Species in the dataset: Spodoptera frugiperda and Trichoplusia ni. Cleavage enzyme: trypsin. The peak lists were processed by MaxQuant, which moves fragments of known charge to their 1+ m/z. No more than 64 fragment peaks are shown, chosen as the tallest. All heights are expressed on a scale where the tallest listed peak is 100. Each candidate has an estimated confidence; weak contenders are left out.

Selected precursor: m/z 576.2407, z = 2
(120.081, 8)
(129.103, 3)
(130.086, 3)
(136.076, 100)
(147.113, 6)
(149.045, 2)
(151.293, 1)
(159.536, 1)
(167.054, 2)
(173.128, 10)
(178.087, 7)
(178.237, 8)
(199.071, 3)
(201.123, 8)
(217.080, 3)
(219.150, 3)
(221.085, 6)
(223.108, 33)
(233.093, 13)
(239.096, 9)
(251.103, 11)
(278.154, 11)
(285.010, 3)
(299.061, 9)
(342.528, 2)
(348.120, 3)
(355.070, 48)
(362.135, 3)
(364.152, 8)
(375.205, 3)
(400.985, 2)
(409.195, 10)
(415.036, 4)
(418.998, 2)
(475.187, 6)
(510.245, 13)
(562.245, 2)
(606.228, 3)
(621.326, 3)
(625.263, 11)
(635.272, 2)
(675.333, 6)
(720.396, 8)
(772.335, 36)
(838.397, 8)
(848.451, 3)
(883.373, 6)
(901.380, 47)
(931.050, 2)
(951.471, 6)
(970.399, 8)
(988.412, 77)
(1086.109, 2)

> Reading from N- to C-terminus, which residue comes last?
Lysine, K.

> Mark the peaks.
120.081: Imm-F; 129.103: y1-H2O; 130.086: y1-NH3; 136.076: Imm-Y; 147.113: y1; 199.071: internal SE-H2O; 217.080: internal SE; 223.108: a2; 233.093: b2-H2O; 251.103: b2; 278.154: y2; 362.135: b3-H2O; 364.152: internal SEF; 409.195: y3; 510.245: y4; 625.263: y5; 772.335: y6; 883.373: y7-H2O; 901.380: y7; 970.399: y8-H2O; 988.412: y8

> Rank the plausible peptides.
YSEFDTMMK
Estimated probability: 99%